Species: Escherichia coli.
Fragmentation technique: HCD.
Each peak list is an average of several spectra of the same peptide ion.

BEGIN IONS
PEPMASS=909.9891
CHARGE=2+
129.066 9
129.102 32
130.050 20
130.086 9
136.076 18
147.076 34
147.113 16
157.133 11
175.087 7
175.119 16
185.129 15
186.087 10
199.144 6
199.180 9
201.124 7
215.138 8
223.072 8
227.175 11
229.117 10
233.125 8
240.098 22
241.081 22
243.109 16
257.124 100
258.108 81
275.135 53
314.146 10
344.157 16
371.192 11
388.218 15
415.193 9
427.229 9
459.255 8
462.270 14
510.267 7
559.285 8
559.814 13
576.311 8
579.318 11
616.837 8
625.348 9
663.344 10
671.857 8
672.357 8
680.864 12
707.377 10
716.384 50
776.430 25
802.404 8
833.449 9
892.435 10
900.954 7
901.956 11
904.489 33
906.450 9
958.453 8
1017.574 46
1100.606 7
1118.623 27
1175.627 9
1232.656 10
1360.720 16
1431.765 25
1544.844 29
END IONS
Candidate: KGYINSLGALTGGQALQQ
Reliability: almost certain, 99%
Could also be: none found
Share of listed intensity explained: 77%
Bond coverage: 14 of 17
Protein match: Isocitrate lyase (aceA, P0A9G6)
Species: Escherichia coli
Residues the ladder does not order: K1-I4
Assignments: y1 at 147.076 | y2 at 275.135 | y3 at 388.218 | y4 at 459.255 | y8 at 802.404 | b4 at 462.270 | b5 at 576.311 | b6 at 663.344 | b7 at 776.430 | b8 at 833.449 | b9 at 904.489 | b10 at 1017.574 | b11 at 1118.623 | b11++ at 559.814 | b12 at 1175.627 | b13 at 1232.656 | b13++ at 616.837 | b14 at 1360.720 | b14++ at 680.864 | b15 at 1431.765 | b15++ at 716.384 | b16 at 1544.844 | y1-H2O at 129.066 | y1-NH3 at 130.050 | y2-H2O at 257.124 | y2-NH3 at 258.108 | y3-NH3 at 371.192 | b5-NH3 at 559.285 | b11-H2O at 1100.606 | b12-H2O++ at 579.318 | b14-H2O++ at 671.857 | b14-NH3++ at 672.357 | b15-H2O++ at 707.377 | internal AL-CO at 157.133 | internal AL at 185.129 | internal GQ at 186.087 | internal SL at 201.124 | internal LT at 215.138 | internal GGQ at 243.109 | internal GGQA at 314.146 | internal TGGQ at 344.157 | Y immonium at 136.076